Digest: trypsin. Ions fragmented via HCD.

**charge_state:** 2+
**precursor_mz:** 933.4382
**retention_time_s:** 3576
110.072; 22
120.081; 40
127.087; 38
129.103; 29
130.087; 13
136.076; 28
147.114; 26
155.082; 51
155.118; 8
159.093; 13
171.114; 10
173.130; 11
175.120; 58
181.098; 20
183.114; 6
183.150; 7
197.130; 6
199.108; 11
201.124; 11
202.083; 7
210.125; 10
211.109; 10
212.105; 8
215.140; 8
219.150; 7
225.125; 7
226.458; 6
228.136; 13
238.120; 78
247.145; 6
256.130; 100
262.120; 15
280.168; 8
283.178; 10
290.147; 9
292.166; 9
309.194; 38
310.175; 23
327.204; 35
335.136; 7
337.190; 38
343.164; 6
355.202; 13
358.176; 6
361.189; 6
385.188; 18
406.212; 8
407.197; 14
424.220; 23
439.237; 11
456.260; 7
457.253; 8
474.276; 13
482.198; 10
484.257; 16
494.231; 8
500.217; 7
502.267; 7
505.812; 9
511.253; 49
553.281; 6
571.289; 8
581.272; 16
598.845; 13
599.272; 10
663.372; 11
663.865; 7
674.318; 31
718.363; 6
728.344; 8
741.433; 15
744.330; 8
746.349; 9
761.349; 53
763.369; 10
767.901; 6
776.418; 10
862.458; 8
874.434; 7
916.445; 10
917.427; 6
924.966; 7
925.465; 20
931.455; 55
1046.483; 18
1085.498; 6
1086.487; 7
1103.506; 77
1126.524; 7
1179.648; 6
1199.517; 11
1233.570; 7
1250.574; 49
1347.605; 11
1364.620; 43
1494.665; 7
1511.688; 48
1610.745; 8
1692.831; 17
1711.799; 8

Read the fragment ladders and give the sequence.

The precursor ion (m/z 933.4382, charge 2+) has a neutral mass of 1864.862 Da.

The y series goes from the C-terminus, and its starting value is water plus a proton (19.018):
y1 147.114: +128.096 = K
y2 310.175: +163.061 = Y
y3 424.220: +114.045 = N
y4 511.253: +87.033 = S
y5 674.318: +163.065 = Y
y6 761.349: +87.031 = S
y7 874.434: +113.085 = L/I
y8 931.455: +57.021 = G
y9 1046.483: +115.028 = D
y10 1103.506: +57.023 = G
y11 1250.574: +147.068 = F
y12 1364.620: +114.046 = N
y13 1511.688: +147.068 = F
y14 1610.745: +99.057 = V
y15 1711.799: +101.054 = T
The whole peptide (MH+) lies 154.07 above the last y ion, matching tentatively G + P, order unknown

b ladder (N-terminus first), start = proton (1.007):
b2 155.082: +154.075 = tentatively G + P, order unknown
b3 256.130: +101.048 = T
b4 355.202: +99.072 = V
b5 502.267: +147.065 = F

Putting the steps together: <154.075>TVFNFGDGLSYSNYK. This is not a full sequence. Each L may be isoleucine.

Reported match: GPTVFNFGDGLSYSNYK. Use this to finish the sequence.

154.075: GP, 154.074 by calculation
The peptide's calculated mass is 1864.863 Da.

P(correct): 0.99
What each peak is: b3 = 256.130 | b3-H2O = 238.120 | y10 = 1103.506 | y8 = 931.455 | y6 = 761.349 | b2 = 155.082 | y11 = 1250.574 | y4 = 511.253 | y13 = 1511.688 | y12 = 1364.620 | immonium F = 120.081 | a2 = 127.087 | b4-H2O = 337.190 | a4 = 327.204 | y5 = 674.318 | y1-H2O = 129.103 | immonium Y = 136.076 | y1 = 147.114 | y3 = 424.220 | y2 = 310.175 | internal-PT-H2O = 181.098 | y9 = 1046.483 | b5-H2O = 484.257 | internal-FN = 262.120 | y3-NH3 = 407.197 | b4 = 355.202 | y1-NH3 = 130.087 | a5 = 474.276 | a3 = 228.136 | internal-PT = 199.108 | internal-TV-CO = 173.130 | internal-TV = 201.124 | internal-GL = 171.114 | b7-NH3 = 746.349 | y2-H2O = 292.166 | y3-H2O = 406.212 | y14 = 1610.745 | y4-NH3 = 494.231 | y15 = 1711.799 | y6-NH3 = 744.330 | internal-VF-CO = 219.150 | y10-NH3 = 1086.487 | internal-SN = 202.083 | y7 = 874.434 | y13-NH3 = 1494.665 | b5 = 502.267 | y10-H2O = 1085.498 | internal-GDGL = 343.164 | b9-H2O = 917.427 | internal-TV-H2O = 183.114 | internal-VFN = 361.189 | internal-VF = 247.145